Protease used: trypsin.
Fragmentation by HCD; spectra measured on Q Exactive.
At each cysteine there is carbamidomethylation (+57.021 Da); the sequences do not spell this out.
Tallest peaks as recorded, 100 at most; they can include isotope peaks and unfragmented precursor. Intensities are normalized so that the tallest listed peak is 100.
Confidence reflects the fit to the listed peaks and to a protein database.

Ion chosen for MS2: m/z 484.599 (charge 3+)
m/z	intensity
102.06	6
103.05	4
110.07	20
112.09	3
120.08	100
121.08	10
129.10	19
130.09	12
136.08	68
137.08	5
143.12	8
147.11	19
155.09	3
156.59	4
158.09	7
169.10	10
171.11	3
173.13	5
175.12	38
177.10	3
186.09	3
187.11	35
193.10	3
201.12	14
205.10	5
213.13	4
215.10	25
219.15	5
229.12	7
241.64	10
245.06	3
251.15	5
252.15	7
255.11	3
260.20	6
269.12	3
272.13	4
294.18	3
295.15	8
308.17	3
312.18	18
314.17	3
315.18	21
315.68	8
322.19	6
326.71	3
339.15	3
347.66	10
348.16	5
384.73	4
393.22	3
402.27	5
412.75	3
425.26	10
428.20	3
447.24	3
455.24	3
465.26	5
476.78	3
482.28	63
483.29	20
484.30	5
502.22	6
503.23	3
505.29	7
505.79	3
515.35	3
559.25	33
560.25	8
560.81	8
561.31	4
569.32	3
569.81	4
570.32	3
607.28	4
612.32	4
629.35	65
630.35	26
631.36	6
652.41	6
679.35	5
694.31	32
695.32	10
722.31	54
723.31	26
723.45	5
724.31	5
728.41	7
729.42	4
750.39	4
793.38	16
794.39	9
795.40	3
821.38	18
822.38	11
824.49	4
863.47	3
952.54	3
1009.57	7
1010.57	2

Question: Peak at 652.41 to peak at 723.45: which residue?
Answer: The two peaks differ by 71.04; this matches alanine (A), residue mass 71.04.

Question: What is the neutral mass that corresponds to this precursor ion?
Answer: 1450.775 Da; that is (m/z − 1.00728) times 3.

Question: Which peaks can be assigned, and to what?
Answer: a2 (187.11) | b2 (215.10) | imm. H (110.07) | y1 (147.11) | y1-H2O (129.10) | y1-NH3 (130.09) | y12-H2O 2+ (560.81) | y11 2+ (505.29) | y11 (1009.57) | y6 (652.41) | imm. E (102.06) | y2 (260.20) | y4 (402.27) | y7 (723.45) | y12-H2O 2+ 13C (561.31) | y12 2+ (569.81) | y8 (824.49) | b3 (314.17) | y10 2+ (476.78) | y6 2+ (326.71) | y11 2+ 13C (505.79) | y5 (515.35) | y8 2+ (412.75) | y10 (952.54) | y12 2+ 13C (570.32) | y11 13C (1010.57)

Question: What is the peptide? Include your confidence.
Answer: VDVEGGATAHIAALK [firm, 99%]
Probable co-eluting peptide: DRTEGYVFGLHR, charge 3, m/z 483.91; its peaks: y1 (175.12) | b2 (272.13) | y2 (312.18) | y3 (425.26) | y4 (482.28) | b4 (502.22) | b5 (559.25) | y5 (629.35) | b6 (722.31) | y6 (728.41) | b7 (821.38)